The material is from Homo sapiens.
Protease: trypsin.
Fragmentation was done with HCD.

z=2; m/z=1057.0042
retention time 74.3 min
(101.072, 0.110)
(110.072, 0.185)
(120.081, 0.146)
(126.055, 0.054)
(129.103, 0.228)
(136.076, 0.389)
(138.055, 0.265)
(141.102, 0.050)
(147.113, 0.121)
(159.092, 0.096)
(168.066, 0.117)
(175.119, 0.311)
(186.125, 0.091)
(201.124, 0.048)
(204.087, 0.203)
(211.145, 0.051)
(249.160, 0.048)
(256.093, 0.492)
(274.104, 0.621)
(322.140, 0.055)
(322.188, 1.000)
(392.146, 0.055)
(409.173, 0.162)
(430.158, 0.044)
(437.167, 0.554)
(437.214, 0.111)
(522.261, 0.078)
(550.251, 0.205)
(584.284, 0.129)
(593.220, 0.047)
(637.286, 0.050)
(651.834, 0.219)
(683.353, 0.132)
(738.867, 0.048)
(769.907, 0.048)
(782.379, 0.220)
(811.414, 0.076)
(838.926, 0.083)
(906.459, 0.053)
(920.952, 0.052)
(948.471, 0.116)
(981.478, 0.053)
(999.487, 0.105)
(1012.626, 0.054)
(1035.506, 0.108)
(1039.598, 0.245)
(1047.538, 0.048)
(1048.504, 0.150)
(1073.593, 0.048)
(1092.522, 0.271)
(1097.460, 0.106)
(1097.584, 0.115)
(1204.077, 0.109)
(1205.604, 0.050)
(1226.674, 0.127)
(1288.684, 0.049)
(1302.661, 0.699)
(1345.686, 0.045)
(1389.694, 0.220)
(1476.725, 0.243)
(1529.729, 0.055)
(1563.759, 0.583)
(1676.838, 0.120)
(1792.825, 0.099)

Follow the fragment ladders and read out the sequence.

The uncharged mass of the precursor at m/z 1057.0042 (2+) is 2111.994 Da.

y ions in order from the C-terminus, measured from water plus a proton (19.018):
y1 175.119: +156.101 = R
y2 322.188: +147.069 = F
y3 437.214: +115.026 = D
y4 584.284: +147.070 = F
y5 683.353: +99.069 = V
y6 811.414: +128.061 = Q
y7 948.471: +137.057 = H
y8 1035.506: +87.035 = S
y9 1092.522: +57.016 = G
y10 1205.604: +113.082 = L/I
y11 1302.661: +97.057 = P
y12 1389.694: +87.033 = S
y13 1476.725: +87.031 = S
y14 1563.759: +87.034 = S
y15 1676.838: +113.079 = L/I
How far from the last y ion to MH+? 436.16 = a gap, not read here

b series (read from the N-terminus; start 1.007, a proton):
b 274.104: +273.097 = a gap consistent with C(+57.02) + L/I, or S + W
b 437.167: +163.063 = Y
b 550.251: +113.084 = L/I
b 637.286: +87.035 = S
b 1529.729: +892.443 = a gap, not read here

These singly charged ions give only part of the sequence: [273.097 Da]YLSSSPLGSHQVFDFR. Read L as L or I.

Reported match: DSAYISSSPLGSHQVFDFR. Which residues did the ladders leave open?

DSA weighs 273.096, for the gap of 273.097.
The peptide's calculated mass is 2111.991 Da.

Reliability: 0.99
Peak labels: 101.072 immonium Q | 110.072 immonium H | 120.081 immonium F | 136.076 immonium Y | 175.119 y1 | 201.124 internal IS | 211.145 internal PL | 256.093 b3-H2O | 274.104 b3 | 322.140 internal SAY | 322.188 y2 | 409.173 a4 | 437.167 b4 | 437.214 y3 | 550.251 b5 | 584.284 y4 | 637.286 b6 | 651.834 y11 2+ | 683.353 y5 | 738.867 y13 2+ | 782.379 y14 2+ | 811.414 y6 | 838.926 y15 2+ | 948.471 y7 | 999.487 y18 2+ | 1035.506 y8 | 1092.522 y9 | 1205.604 y10 | 1302.661 y11 | 1389.694 y12 | 1476.725 y13 | 1529.729 b15 | 1563.759 y14 | 1676.838 y15